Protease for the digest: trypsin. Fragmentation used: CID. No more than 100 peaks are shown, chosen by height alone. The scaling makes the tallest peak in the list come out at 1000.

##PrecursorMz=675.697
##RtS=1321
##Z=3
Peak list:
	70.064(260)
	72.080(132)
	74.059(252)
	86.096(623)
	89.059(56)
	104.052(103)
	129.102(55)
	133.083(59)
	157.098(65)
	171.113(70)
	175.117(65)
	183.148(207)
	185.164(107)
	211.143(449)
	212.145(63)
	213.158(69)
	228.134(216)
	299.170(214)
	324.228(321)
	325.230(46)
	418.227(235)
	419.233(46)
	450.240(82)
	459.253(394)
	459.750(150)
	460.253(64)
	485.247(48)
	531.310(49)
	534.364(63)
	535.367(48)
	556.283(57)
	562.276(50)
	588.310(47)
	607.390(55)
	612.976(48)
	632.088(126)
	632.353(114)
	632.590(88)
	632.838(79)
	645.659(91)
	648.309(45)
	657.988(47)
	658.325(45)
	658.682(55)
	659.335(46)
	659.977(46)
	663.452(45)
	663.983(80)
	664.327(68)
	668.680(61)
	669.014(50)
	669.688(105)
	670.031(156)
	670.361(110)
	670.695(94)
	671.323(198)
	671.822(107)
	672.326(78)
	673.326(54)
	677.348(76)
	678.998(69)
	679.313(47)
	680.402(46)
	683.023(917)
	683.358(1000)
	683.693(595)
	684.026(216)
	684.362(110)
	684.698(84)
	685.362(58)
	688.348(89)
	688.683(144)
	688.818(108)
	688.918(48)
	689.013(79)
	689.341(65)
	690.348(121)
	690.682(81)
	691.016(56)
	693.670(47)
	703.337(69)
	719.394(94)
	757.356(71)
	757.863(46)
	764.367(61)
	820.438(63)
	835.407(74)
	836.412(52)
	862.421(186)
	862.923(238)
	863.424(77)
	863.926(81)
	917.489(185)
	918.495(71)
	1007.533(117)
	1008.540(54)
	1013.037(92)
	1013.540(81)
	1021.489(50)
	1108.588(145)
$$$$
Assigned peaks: y1^2 at 74.059 | y4 at 418.227 | y5 at 531.310 | y6 at 632.353 | y7 at 719.394 | y8 at 820.438 | y9 at 917.489 | y9^2 at 459.253 | b2 at 211.143 | b3 at 324.228 | b5 at 534.364 | b10 at 1007.533 | b11 at 1108.588 | y1-18 at 129.102 | y9-18^2 at 450.240 | y14-18^2 at 688.818 | a2 at 183.148 | parent-18^3 at 669.688 | parent-17^3 at 670.031 | parent^2 at 1013.037 | Imm-P at 70.064 | Imm-L/I at 86.096 | b2 M+1 at 212.145 | b3 M+1 at 325.230 | y4 M+1 at 419.233 | parent-17^3 M+1 at 670.361 | parent-17^3 M+2 at 670.695 | y9 M+1 at 918.495 | b10 M+1 at 1008.540 | parent^2 M+1 at 1013.540
Candidates:
* LPLPLPSSSDTPTSTLPSSK | 99%
Modified residues: none
Explained intensity: 37%
Bond coverage: 11 of 19
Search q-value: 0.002
Order not fixed by the main ion series: L1-P2, P4-L5, P6-D10, P17-S19